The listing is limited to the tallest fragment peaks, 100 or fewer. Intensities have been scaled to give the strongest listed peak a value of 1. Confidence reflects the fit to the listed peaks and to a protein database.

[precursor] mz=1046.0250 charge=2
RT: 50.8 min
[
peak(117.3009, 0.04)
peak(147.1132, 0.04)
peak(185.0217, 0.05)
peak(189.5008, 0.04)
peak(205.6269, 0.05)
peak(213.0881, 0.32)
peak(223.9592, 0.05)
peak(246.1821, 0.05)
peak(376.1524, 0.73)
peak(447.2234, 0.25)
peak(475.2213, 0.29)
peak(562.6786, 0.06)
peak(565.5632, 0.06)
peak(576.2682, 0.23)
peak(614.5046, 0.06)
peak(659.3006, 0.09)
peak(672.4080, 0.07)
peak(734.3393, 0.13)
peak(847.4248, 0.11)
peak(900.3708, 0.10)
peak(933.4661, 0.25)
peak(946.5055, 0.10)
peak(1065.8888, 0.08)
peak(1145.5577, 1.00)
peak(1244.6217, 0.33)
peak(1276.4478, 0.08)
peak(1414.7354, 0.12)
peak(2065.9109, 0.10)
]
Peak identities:
ion	m/z
y1	147.1132
y2	246.1821
y8	933.4661
y10	1145.5577
y11	1244.6217
y13	1414.7354
b2	213.0881
b3	376.1524
b4	475.2213
b5	576.2682
b7	734.3393
b8	847.4248
b6-H2O	659.3006
a4	447.2234
Sequence: PDYVTTGIVPDWGDSIEVK 99%
PTMs: none
Precursor error: +7.0 ppm
Share of listed intensity explained: 81%
Protein: Methionine aminopeptidase 1D, mitochondrial (METAP1D, Q6UB28)
Position in protein: 71-89
Precursor neutral mass: 2090.035 Da
Order not fixed by the main ion series: P1-D2, P10-D11, W12-E17

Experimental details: The sample under study is from Homo sapiens. Proteins were subjected to digestion with trypsin. For these spectra the fragmentation method was HCD.